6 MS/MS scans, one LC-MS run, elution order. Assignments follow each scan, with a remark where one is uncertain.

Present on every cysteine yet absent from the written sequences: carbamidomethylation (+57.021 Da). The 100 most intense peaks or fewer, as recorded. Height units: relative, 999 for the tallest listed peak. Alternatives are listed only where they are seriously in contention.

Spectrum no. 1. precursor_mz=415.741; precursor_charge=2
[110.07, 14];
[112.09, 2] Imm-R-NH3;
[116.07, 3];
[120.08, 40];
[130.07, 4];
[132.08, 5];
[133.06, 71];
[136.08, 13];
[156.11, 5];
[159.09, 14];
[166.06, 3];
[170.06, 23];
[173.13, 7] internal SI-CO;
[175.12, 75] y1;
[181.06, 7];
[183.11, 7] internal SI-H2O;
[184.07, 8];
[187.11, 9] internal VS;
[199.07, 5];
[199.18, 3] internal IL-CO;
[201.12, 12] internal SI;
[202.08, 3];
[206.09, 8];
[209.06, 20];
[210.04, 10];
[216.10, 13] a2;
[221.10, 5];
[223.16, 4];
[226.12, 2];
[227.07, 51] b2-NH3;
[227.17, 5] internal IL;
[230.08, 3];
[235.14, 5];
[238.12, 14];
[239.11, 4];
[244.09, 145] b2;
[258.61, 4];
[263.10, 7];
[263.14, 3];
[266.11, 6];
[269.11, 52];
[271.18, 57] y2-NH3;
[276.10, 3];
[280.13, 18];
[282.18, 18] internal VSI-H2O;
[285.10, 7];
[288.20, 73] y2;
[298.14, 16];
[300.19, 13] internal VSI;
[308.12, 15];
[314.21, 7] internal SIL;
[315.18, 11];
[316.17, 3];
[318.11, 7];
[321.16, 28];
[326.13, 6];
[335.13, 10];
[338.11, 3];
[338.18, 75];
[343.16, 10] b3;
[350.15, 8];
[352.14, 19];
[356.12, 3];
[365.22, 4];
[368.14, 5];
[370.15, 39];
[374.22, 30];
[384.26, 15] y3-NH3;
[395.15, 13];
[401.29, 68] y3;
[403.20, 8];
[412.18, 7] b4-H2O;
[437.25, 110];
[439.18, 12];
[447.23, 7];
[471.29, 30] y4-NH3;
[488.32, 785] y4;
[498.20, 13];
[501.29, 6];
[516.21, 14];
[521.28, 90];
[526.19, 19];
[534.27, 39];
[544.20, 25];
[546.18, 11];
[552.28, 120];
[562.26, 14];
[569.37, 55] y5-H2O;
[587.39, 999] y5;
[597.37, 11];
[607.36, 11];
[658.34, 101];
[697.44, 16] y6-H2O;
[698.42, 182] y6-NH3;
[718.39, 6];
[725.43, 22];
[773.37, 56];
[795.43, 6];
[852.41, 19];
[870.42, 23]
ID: DQVSILR
ID confidence: 0.95
PTMs: none
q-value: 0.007
Neutral mass: 829.467 Da

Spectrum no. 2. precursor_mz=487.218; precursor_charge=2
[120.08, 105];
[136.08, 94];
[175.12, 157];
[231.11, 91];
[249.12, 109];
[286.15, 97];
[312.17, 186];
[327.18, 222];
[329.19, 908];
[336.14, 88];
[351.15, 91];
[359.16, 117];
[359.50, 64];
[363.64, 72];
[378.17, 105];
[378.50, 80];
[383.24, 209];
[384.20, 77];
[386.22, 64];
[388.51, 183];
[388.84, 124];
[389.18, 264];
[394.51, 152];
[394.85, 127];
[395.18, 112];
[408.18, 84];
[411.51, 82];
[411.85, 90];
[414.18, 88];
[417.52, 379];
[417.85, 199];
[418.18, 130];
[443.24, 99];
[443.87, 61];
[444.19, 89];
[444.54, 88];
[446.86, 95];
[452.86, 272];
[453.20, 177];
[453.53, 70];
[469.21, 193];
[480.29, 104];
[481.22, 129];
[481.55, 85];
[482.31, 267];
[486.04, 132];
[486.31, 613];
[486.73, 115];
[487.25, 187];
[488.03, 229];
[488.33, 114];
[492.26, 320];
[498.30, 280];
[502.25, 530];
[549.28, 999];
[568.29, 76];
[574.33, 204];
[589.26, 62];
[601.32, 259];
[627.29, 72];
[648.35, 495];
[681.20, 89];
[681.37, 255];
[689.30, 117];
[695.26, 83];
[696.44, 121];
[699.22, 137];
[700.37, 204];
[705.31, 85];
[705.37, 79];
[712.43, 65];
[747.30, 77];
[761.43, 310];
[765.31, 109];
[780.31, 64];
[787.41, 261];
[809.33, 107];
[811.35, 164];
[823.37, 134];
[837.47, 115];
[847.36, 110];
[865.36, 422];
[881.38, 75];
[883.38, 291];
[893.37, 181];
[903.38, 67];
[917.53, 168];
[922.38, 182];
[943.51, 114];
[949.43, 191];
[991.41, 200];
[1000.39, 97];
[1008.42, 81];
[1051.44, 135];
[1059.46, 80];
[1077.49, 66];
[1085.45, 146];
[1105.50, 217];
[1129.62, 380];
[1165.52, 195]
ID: no peptide assigned
Neutral mass: 972.421 Da

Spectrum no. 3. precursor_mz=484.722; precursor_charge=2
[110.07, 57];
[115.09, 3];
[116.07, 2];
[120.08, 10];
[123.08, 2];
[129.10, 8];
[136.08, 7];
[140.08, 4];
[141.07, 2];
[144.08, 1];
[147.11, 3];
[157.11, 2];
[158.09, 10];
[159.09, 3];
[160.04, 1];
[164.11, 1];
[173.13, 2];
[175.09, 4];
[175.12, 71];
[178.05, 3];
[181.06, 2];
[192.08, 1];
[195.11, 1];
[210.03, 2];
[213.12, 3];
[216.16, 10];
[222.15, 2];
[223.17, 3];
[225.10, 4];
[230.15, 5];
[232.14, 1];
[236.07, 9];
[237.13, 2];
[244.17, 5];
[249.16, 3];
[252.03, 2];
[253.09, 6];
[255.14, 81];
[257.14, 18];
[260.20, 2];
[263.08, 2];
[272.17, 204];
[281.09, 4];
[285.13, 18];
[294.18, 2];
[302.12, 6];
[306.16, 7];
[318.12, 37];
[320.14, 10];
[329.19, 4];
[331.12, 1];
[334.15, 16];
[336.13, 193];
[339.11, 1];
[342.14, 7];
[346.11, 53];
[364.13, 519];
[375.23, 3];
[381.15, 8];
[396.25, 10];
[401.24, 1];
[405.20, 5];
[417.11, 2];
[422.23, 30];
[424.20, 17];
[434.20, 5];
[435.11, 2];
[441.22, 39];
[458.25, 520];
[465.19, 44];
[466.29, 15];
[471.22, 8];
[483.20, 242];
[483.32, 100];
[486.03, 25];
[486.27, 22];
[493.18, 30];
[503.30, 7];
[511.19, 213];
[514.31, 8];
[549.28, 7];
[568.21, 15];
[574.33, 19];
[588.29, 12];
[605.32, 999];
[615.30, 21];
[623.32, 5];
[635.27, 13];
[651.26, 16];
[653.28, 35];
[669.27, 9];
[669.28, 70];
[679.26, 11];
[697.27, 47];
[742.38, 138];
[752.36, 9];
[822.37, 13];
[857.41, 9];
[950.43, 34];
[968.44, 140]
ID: unidentified
Neutral mass: 967.429 Da

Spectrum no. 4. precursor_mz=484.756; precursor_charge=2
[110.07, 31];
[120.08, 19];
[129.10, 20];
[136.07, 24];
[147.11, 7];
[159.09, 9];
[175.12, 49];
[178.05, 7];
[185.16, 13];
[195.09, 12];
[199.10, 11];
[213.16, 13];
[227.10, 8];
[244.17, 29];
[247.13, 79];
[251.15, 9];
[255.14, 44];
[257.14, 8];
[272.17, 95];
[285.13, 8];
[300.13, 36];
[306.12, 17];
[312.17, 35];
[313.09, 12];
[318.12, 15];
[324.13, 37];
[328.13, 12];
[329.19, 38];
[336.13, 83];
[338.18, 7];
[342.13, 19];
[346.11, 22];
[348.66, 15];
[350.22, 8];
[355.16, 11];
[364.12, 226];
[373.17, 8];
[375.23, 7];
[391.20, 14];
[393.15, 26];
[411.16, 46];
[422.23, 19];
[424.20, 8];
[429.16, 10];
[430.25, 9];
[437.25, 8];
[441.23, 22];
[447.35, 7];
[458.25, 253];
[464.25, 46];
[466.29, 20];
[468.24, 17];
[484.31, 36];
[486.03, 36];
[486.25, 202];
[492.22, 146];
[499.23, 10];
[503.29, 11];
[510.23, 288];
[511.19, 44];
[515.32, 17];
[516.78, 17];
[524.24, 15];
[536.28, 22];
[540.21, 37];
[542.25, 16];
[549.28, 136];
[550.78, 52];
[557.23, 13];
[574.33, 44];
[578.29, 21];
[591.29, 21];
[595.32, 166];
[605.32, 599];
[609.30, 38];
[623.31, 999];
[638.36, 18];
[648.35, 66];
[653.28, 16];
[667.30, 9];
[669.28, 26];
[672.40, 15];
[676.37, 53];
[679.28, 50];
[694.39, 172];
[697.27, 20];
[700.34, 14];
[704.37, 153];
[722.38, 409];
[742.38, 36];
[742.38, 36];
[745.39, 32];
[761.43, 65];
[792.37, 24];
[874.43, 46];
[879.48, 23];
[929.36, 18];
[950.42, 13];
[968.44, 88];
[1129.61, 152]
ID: no reliable match
Neutral mass: 967.497 Da

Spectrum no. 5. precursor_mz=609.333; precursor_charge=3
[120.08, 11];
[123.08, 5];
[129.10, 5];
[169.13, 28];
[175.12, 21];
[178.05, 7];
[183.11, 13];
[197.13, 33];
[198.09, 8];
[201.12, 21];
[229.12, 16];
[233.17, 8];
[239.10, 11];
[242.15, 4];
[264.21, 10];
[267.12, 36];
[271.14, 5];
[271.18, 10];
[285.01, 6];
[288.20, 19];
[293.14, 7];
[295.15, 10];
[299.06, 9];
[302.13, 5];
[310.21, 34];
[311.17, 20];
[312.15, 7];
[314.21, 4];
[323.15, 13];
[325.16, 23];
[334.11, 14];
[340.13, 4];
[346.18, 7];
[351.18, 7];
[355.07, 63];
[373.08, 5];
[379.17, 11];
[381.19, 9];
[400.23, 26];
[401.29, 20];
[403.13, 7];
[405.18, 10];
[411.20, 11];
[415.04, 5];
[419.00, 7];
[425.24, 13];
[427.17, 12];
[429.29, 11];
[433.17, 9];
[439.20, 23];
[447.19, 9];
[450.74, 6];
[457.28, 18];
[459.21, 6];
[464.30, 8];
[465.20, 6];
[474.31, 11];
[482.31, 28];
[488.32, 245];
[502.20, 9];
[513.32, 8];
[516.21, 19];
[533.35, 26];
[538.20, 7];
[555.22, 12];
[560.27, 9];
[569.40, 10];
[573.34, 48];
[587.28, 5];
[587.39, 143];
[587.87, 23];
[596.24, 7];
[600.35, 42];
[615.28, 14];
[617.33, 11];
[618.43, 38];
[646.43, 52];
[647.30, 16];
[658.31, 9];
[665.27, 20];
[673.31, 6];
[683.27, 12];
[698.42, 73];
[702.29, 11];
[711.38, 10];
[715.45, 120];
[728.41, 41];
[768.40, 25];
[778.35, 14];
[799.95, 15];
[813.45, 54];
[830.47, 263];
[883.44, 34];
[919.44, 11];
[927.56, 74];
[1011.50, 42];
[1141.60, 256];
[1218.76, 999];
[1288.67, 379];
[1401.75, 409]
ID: not identified
Neutral mass: 1824.977 Da

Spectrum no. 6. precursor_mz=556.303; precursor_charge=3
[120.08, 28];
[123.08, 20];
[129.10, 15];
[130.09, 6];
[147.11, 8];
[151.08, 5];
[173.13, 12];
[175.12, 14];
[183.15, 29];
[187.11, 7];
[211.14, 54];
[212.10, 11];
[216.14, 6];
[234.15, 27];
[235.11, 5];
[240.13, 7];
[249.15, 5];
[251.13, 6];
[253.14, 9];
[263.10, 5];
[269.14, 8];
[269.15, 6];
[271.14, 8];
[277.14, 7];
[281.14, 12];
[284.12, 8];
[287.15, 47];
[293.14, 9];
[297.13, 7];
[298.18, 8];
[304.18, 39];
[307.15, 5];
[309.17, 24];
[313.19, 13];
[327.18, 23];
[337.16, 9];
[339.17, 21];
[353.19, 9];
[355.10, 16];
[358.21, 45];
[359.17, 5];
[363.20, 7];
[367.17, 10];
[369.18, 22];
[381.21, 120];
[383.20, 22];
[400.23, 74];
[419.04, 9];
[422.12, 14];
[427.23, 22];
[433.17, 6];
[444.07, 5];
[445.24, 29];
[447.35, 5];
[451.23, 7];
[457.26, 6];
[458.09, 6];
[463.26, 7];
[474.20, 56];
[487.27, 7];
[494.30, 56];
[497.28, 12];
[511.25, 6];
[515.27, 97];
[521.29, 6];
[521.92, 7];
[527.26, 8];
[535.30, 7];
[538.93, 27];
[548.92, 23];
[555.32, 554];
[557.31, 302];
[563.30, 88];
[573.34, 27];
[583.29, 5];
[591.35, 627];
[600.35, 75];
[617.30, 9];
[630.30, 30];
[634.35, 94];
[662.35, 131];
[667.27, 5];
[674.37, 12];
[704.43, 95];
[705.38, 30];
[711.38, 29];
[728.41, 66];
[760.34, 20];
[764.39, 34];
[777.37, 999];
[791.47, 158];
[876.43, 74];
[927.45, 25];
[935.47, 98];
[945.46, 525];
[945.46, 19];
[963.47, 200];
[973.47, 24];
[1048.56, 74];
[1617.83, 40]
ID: no peptide assigned
Neutral mass: 1665.887 Da

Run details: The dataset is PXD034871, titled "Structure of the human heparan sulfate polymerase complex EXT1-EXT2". Sample from Homo sapiens. Purified EXT1-EXT2 complex separated by SDS-PAGE, in-gel trypsin digestion; nanoLC (Reprosil C18, 50 min gradient) coupled to Q Exactive Plus, data-dependent top-10 HCD, positive mode. For digestion, trypsin was used.